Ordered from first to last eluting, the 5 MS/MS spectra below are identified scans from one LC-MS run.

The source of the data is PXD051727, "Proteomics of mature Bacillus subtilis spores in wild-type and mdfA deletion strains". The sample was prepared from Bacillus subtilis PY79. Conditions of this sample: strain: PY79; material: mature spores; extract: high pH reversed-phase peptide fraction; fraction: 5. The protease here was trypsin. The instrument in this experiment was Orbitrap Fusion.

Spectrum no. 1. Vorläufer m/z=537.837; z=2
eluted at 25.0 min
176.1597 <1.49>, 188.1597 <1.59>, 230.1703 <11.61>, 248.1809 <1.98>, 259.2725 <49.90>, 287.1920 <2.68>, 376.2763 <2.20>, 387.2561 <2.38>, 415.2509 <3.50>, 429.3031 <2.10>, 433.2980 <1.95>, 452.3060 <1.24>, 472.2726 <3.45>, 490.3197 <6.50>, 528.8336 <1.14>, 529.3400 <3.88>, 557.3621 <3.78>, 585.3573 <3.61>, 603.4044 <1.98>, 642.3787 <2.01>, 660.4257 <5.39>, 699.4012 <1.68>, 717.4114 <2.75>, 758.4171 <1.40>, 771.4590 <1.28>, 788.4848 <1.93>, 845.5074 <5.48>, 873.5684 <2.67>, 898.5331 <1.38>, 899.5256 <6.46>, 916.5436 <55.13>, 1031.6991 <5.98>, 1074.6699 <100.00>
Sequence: (tmt)-GQGLGGK(tmt)
Estimated probability: 0.90
Explained intensity: 52%
Bond coverage: 6 of 6
Protein match: Putative acetyltransferase YjbC (yjbC, O31601)
Species: Bacillus subtilis
Annotated peaks:
230.1703 tag ion
287.1920 b1
376.2763 y1
387.2561 a2
415.2509 b2
433.2980 y2
472.2726 b3
490.3197 y3
528.8336 parent-H2O++
557.3621 a4
585.3573 b4
603.4044 y4
642.3787 b5
660.4257 y5
699.4012 b6
771.4590 y6-NH3
788.4848 y6
1074.6699 parent

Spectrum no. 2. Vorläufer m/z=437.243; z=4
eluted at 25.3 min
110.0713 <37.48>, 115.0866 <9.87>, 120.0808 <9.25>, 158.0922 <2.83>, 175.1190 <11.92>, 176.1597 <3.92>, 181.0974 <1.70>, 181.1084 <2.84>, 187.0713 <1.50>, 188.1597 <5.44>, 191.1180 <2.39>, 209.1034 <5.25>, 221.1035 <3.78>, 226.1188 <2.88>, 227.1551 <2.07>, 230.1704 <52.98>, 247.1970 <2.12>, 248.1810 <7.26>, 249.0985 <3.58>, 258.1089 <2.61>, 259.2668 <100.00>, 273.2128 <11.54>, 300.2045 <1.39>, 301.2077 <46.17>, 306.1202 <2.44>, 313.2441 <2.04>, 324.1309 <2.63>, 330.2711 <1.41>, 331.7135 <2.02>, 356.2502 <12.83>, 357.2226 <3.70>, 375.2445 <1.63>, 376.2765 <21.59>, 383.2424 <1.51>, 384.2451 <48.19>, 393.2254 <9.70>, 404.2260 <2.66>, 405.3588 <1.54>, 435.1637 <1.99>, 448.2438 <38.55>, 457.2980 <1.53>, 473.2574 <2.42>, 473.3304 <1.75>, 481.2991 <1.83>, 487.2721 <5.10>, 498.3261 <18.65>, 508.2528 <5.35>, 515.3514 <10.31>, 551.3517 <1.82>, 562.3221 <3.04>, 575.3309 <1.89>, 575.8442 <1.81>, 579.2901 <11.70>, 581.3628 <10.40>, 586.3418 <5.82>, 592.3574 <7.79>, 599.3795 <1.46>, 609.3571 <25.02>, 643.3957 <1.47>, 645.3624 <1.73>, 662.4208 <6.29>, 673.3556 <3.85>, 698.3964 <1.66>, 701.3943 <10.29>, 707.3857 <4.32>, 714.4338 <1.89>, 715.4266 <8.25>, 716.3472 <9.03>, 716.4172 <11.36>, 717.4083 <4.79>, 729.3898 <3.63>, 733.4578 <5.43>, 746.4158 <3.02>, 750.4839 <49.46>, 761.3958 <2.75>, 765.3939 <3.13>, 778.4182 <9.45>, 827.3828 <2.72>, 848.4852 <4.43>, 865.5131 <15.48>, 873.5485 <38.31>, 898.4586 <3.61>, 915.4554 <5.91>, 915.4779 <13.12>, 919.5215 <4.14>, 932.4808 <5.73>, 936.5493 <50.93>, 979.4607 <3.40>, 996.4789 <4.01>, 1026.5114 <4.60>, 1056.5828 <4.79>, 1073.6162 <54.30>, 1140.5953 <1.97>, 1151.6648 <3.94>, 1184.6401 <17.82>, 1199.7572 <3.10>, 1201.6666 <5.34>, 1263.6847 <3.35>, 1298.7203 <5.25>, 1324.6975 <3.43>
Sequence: (tmt)-AM(ox)PQHADAFRK(tmt)
Estimated probability: 0.99
Explained intensity: 57%
Bond coverage: 9 of 10
Protein match: Manganese-binding lipoprotein MntA (mntA, O34385)
Species: Bacillus subtilis
Annotated peaks:
110.0713 H immonium
120.0808 F immonium
181.1084 internal HA-CO
187.0713 internal AD
209.1034 internal HA
226.1188 internal PQ
227.1551 y3+++
230.1704 tag ion
258.1089 internal ADA
273.2128 a1
301.2077 b1
324.1309 internal HAD
331.7135 y3-NH3++
376.2765 y1
384.2451 b2-CH4SO
448.2438 b2
481.2991 b3-CH4SO
515.3514 y2-NH3
609.3571 b4-CH4SO
645.3624 a4
662.4208 y3-NH3
673.3556 b4
733.4578 y4-NH3
746.4158 b5-CH4SO
750.4839 y4
848.4852 y5-NH3
865.5131 y5
919.5215 y6-NH3
932.4808 b7-CH4SO
936.5493 y6
979.4607 b7-NH3
996.4789 b7
1056.5828 y7-NH3
1073.6162 y7
1184.6401 y8-NH3
1201.6666 y8
1298.7203 y9

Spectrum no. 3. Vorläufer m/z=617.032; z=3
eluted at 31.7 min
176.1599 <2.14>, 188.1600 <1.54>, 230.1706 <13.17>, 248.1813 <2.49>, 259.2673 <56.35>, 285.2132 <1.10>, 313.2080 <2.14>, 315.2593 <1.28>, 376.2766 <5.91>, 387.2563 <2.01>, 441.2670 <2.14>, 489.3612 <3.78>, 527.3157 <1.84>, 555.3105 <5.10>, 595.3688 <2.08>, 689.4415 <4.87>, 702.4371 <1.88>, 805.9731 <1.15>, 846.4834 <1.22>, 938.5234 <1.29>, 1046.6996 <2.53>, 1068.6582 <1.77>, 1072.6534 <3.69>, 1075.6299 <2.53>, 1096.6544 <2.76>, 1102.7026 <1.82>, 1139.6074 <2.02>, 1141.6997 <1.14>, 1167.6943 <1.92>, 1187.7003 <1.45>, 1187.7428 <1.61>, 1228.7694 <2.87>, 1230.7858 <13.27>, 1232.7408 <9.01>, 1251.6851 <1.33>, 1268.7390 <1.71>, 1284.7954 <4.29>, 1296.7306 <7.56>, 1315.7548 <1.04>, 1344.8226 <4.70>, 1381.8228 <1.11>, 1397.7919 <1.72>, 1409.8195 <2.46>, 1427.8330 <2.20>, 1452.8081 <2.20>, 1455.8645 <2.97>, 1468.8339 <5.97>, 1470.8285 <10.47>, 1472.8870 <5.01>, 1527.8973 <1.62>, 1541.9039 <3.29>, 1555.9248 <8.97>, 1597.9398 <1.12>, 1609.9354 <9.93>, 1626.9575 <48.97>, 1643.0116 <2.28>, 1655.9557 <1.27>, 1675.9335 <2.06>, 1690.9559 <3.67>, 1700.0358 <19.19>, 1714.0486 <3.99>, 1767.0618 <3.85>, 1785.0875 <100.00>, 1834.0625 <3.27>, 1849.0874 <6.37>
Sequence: (tmt)-M(ox)QNPSK(tmt)AEIK(tmt)
Estimated probability: 0.90
Explained intensity: 19%
Bond coverage: 7 of 9
Protein match: Uncharacterized protein YneT (yneT, Q45065)
Species: Bacillus subtilis
Annotated peaks:
230.1706 tag ion
376.2766 y1
441.2670 b2-CH4SO
489.3612 y2
555.3105 b3-CH4SO
689.4415 y4
1046.6996 y5
1096.6544 b6-CH4SO
1167.6943 b7-CH4SO
1230.7858 y7
1296.7306 b8-CH4SO
1344.8226 y8
1409.8195 b9-CH4SO
1455.8645 y9-NH3
1472.8870 y9
1849.0874 parent

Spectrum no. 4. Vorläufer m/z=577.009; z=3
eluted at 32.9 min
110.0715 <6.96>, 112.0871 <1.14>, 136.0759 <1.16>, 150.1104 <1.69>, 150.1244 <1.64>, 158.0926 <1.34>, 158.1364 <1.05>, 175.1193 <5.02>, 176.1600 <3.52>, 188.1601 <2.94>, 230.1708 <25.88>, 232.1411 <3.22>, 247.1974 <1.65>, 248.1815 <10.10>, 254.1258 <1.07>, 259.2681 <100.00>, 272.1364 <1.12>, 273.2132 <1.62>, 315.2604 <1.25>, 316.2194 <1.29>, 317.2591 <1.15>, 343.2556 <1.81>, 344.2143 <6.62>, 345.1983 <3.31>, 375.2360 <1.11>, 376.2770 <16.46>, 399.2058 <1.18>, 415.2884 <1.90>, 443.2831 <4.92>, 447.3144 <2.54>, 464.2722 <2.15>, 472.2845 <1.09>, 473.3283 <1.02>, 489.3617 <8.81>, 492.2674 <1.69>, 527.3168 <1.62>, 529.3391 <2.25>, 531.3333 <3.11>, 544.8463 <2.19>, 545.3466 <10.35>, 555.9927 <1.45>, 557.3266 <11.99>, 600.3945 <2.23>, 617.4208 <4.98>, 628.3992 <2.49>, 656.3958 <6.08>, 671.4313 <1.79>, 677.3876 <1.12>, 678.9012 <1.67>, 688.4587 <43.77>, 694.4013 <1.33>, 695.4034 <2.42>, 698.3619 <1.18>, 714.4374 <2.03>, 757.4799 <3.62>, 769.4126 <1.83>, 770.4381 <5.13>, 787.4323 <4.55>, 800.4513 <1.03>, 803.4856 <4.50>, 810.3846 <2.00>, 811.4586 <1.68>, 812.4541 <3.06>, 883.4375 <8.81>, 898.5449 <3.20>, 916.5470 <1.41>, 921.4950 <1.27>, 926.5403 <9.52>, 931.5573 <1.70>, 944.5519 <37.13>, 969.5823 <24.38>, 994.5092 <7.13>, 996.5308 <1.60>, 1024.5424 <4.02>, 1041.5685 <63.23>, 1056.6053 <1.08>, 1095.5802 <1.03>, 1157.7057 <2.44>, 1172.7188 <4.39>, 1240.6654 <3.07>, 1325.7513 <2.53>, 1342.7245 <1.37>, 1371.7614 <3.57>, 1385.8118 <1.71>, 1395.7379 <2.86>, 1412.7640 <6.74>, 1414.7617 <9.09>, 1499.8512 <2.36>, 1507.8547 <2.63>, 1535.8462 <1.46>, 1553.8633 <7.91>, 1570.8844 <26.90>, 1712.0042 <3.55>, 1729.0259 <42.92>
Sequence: (tmt)-NVNVNRDAQIK(tmt)
Estimated probability: 0.99
Explained intensity: 43%
Bond coverage: 10 of 10
Protein match: Proline--tRNA ligase (proS, O31755)
Species: Bacillus subtilis
Annotated peaks:
112.0871 R-NH3 immonium
230.1708 tag ion
316.2194 a1
344.2143 b1
376.2770 y1
415.2884 a2
443.2831 b2
489.3617 y2
557.3266 b3
600.3945 y3-NH3
617.4208 y3
628.3992 a4
656.3958 b4
671.4313 y4-NH3
688.4587 y4
770.4381 b5
803.4856 y5
898.5449 a6
926.5403 b6
1024.5424 b7-NH3
1041.5685 b7
1056.6053 y7-NH3
1095.5802 b8-NH3
1240.6654 b9
1385.8118 y10
1729.0259 parent

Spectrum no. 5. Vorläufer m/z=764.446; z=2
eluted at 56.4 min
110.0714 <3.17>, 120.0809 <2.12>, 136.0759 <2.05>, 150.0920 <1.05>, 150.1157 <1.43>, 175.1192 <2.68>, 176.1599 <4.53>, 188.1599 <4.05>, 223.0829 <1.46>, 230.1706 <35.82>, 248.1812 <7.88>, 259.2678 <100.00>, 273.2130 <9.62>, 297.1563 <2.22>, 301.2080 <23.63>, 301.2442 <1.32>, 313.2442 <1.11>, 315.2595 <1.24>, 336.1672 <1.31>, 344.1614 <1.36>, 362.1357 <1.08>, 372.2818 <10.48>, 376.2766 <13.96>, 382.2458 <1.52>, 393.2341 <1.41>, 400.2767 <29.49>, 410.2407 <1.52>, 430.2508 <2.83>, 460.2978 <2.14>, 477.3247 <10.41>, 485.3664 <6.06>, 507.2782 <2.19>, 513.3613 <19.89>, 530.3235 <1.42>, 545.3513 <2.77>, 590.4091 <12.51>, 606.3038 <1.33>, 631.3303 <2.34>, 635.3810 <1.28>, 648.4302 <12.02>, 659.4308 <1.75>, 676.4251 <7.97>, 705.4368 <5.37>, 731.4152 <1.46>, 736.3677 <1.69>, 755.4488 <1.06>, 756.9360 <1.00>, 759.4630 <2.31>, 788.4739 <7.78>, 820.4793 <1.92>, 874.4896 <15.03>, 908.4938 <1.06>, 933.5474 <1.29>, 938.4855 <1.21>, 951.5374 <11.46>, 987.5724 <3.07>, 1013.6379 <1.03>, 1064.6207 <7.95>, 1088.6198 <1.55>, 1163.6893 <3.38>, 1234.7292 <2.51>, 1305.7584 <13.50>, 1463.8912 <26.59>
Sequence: (tmt)-AVIYM(ox)DITK(tmt)
Estimated probability: 0.99
Explained intensity: 55%
Bond coverage: 8 of 8
Protein match: Sporulation protein YpeB (ypeB, P38490)
Species: Bacillus subtilis
Annotated peaks:
136.0759 Y immonium
230.1706 tag ion
273.2130 a1
301.2080 b1
372.2818 a2
376.2766 y1
400.2767 b2
460.2978 y2-NH3
477.3247 y2
485.3664 a3
513.3613 b3
590.4091 y3
648.4302 a4
676.4251 b4
705.4368 y4
755.4488 parent-H2O++
759.4630 b5-CH4SO
788.4739 y5-CH4SO
874.4896 b6-CH4SO
938.4855 b6
951.5374 y6-CH4SO
987.5724 b7-CH4SO
1064.6207 y7-CH4SO
1088.6198 b8-CH4SO
1163.6893 y8-CH4SO